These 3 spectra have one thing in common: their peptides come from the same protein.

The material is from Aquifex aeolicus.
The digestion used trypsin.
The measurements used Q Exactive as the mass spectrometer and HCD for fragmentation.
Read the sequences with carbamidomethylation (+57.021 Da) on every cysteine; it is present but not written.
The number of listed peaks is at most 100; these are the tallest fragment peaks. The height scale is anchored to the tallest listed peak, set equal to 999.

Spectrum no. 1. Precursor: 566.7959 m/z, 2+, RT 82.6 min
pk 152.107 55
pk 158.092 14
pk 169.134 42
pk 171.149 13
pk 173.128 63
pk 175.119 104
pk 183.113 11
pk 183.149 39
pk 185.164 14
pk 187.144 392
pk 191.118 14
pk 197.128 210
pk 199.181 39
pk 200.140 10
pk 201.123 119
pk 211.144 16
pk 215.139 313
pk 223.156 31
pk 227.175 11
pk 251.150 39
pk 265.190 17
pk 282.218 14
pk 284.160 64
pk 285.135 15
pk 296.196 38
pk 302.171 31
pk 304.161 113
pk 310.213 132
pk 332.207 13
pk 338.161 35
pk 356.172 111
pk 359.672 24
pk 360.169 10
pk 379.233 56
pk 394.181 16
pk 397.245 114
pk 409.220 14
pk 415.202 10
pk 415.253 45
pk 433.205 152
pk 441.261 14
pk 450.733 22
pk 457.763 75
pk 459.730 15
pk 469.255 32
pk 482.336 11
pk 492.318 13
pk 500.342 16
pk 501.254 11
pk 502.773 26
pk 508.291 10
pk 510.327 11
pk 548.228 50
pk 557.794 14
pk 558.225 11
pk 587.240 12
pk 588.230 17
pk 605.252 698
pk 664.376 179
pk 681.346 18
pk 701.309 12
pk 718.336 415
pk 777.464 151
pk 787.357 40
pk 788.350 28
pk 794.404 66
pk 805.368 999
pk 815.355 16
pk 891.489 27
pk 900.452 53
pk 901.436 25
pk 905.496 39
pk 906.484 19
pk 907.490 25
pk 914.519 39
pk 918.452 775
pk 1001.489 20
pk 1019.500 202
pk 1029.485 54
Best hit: LTLSLGDEER
Chance of being right: 99%
Alternative assignments: none
Peaks accounted for: y1 (175.119) | y2 (304.161) | y3 (433.205) | y4 (548.228) | y5 (605.252) | y6 (718.336) | y6²⁺ (359.672) | y7 (805.368) | y8 (918.452) | y8²⁺ (459.730) | y9 (1019.500) | b2 (215.139) | b4 (415.253) | y1-NH3 (158.092) | y5-H2O (587.240) | y5-NH3 (588.230) | y6-NH3 (701.309) | y7-H2O (787.357) | y7-H2O²⁺ (394.181) | y9-H2O (1001.489) | b2-H2O (197.128) | b3-H2O (310.213) | b4-H2O (397.245) | b5-H2O (510.327) | a2 (187.144) | precursor-H2O²⁺ (557.794) | internal-LS-CO (173.128) | internal-LS-H2O (183.113) | internal-LS (201.123) | internal-TLS-H2O (284.160) | internal-TLS (302.171)

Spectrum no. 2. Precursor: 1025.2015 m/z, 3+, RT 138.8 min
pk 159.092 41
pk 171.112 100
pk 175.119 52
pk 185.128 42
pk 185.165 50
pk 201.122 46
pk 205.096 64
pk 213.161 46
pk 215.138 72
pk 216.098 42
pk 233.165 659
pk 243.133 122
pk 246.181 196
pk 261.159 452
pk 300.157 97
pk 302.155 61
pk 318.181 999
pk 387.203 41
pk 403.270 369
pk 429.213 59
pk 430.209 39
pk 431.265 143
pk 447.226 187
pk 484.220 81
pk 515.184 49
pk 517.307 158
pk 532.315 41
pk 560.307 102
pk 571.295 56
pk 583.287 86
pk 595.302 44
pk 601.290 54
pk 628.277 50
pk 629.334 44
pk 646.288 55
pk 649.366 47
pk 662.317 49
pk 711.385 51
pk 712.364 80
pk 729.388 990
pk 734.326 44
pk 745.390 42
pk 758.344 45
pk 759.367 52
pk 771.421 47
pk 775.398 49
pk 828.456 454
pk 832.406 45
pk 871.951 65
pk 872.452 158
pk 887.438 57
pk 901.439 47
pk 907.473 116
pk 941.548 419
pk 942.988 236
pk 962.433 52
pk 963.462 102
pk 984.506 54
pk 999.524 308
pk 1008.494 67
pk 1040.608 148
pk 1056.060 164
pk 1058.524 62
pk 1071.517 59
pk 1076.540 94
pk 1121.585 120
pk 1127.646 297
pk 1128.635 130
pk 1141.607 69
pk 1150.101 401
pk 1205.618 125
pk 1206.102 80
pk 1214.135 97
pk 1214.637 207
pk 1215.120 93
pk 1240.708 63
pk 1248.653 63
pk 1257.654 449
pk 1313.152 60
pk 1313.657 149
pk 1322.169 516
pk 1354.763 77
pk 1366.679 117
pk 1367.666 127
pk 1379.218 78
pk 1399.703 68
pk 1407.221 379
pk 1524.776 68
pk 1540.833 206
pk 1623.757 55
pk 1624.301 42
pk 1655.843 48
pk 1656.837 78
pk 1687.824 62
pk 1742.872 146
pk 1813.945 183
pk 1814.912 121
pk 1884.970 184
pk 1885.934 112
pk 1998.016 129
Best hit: IFGIESQGMILAASDGENLSVIVPDRDVK
Chance of being right: 99%
Alternative assignments: none
Peaks accounted for: y2 (246.181) | y4 (517.307) | y6 (729.388) | y7 (828.456) | y8 (941.548) | y9 (1040.608) | y10 (1127.646) | y11 (1240.708) | y12 (1354.763) | y14 (1540.833) | y15 (1655.843) | y16 (1742.872) | y16²⁺ (871.951) | y17 (1813.945) | y17²⁺ (907.473) | y18 (1884.970) | y18²⁺ (942.988) | y19 (1998.016) | y19²⁺ (999.524) | y20²⁺ (1056.060) | y21²⁺ (1121.585) | y22²⁺ (1150.101) | y23²⁺ (1214.135) | y24²⁺ (1257.654) | y25²⁺ (1322.169) | y27²⁺ (1407.221) | b2 (261.159) | b3 (318.181) | b4 (431.265) | b5 (560.307) | b7 (775.398) | b8 (832.406) | b9 (963.462) | b10 (1076.540) | y6-H2O (711.385) | y6-NH3 (712.364) | y22-NH3²⁺ (1141.607) | y23-NH3²⁺ (1205.618) | y24-H2O²⁺ (1248.653) | y25-H2O²⁺ (1313.152) | y25-NH3²⁺ (1313.657) | b6-H2O (629.334) | b10-H2O (1058.524) | a2 (233.165) | a4 (403.270) | a5 (532.315) | internal-GI (171.112) | internal-LA (185.128) | internal-VI-CO (185.165) | internal-LS (201.122) | internal-FG (205.096) | internal-VI (213.161) | internal-IE-CO (215.138) | internal-SQ (216.098) | internal-IE (243.133) | internal-GIE (300.157) | internal-GMI (302.155) | internal-QGMI (430.209) | internal-FGIE (447.226) | internal-PDRDV (583.287) | y23²⁺ iso1 (1214.637) | y15 iso1 (1656.837)

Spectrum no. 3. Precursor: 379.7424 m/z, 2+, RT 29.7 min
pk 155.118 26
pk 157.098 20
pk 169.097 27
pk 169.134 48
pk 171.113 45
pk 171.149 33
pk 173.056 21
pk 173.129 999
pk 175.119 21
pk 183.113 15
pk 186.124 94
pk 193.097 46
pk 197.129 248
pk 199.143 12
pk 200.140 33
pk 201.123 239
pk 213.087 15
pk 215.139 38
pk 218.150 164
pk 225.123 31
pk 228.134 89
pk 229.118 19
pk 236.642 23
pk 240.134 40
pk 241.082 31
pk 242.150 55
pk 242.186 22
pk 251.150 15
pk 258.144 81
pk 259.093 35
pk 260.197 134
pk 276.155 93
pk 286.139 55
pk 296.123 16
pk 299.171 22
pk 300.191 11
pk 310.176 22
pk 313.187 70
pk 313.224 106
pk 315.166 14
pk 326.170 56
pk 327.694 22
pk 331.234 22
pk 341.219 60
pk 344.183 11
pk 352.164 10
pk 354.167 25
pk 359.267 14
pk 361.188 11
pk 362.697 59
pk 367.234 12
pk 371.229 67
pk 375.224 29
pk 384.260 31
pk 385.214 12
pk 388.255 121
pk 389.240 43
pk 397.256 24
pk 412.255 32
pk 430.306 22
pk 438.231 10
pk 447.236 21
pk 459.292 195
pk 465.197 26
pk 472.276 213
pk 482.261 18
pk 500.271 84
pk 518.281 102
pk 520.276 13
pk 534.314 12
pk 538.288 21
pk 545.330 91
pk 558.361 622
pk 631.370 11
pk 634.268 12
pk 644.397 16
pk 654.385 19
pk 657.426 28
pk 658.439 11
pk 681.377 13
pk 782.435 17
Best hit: TVVAGIAK
Chance of being right: 99%
Alternative assignments: none
Peaks accounted for: y2 (218.150) | y3 (331.234) | y4 (388.255) | y5 (459.292) | y6 (558.361) | y7 (657.426) | b2 (201.123) | b3 (300.191) | b4 (371.229) | y2-H2O (200.140) | y3-H2O (313.224) | b2-H2O (183.113) | a2 (173.129) | internal-VA (171.113) | internal-VV-CO (171.149) | internal-VV (199.143) | internal-VAG (228.134) | internal-AGI (242.150) | internal-AGIA (313.187) | internal-VAGI (341.219)
Probably mixed in: NVDAVIK, 2+, precursor 379.72. Ions: y2 (260.197) | y3 (359.267) | y4 (430.306) | y5 (545.330) | y6 (644.397)

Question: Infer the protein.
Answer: Methionine--tRNA ligase (metG', O66738).

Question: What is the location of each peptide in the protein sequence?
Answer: LTLSLGDEER (37-46), TVVAGIAK (47-54), IFGIESQGMILAASDGENLSVIVPDRDVK (77-105).

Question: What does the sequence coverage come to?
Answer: The covered part amounts to 47 of 111 residues (42%).